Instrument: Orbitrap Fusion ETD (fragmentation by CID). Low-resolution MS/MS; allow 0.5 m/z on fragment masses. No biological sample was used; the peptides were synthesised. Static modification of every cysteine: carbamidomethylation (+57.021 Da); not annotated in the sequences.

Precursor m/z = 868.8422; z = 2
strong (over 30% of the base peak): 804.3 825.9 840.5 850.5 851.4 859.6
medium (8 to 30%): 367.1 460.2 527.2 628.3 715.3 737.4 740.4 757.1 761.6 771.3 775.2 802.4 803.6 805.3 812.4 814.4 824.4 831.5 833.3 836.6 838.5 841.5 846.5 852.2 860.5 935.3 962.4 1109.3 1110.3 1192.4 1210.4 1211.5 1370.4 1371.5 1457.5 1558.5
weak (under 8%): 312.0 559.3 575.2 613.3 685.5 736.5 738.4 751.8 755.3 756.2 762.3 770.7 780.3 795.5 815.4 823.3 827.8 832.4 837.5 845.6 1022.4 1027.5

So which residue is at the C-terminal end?
The residue is cysteine (C).

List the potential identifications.
* DSVYHLSCFTCSTC, probability 99%

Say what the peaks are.
367.1 (y3), 527.2 (y4), 628.3 (y5), 775.2 (y6), 935.3 (y7), 1022.4 (y8), 715.3 (b6), 802.4 (b7), 962.4 (b8), 1109.3 (b9), 1210.4 (b10), 1370.4 (b11), 1457.5 (b12), 1558.5 (b13), 1192.4 (b10-H2O), 859.6 (parent-H2O(2+)), 1110.3 (b9 isotope), 1211.5 (b10 isotope), 1371.5 (b11 isotope)

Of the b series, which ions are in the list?
b6, b7, b8, b9, b10, b11, b12 and b13.